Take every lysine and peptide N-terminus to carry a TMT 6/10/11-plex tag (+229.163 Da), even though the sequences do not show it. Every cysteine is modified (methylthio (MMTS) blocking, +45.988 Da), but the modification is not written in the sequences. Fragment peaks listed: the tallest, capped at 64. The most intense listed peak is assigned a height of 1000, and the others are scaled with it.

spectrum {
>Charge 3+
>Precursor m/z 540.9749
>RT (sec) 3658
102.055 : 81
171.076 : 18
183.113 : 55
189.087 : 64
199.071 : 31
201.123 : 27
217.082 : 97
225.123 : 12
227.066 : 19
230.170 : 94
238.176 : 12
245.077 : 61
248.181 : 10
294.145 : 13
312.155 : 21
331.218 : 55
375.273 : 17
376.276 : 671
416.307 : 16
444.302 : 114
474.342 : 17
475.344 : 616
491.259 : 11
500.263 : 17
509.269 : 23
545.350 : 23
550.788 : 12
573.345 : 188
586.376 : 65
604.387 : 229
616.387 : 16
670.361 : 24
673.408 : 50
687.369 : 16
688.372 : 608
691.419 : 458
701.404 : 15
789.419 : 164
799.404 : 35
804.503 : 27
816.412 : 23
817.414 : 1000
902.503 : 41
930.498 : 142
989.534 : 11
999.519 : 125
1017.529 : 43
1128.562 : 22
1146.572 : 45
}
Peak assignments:
376.276  y1 +K
475.344  y2 +V
238.176  y2^2
604.387  y3 +E
691.419  y4 +S
804.503  y5 +L
331.218  b1 +T
444.302  b2 +L
573.345  b3 +E
688.372  b4 +D
817.414  b5 +Q[Deamidated]
930.498  b6 +L
1017.529  b7 +S
1146.572  b8 +E
586.376  y3-H2O
673.408  y4-H2O
670.361  b4-H2O
799.404  b5-H2O
999.519  b7-H2O
1128.562  b8-H2O
416.307  a2
545.350  a3
789.419  a5
902.503  a6
989.534  a7
183.113  LS-H2O internal
189.087  SE-CO internal
199.071  SE-H2O internal
201.123  LS internal
217.082  SE internal
227.066  ED-H2O internal
245.077  ED internal
102.055  immonium E
230.170  intact tag
Top candidate: TLEDQ[Deamidated]LSEVK (confidence 99%)
PTMs: deamidation on Q5; Monoisotopic mass: 1619.9024 Da; Matched intensity: 96%; Bond coverage: 9 of 9; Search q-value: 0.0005; Protein match: Myosin-4 (Myh4, Q5SX39); Residues: 1255-1264; Taxon: Mus musculus; Neutral mass: 1619.903 Da

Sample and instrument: The analysed material came from Mus musculus. The sample: strain: C57BL/6J; material: quadriceps muscle; extract: TiO2 phosphopeptide enrichment (acetyl-lysine flow-through); sex: male; mixed groups: young, aged, aged + Corylin, pooled reference. Digested with trypsin. Acquisition instrument: Orbitrap Fusion Lumos.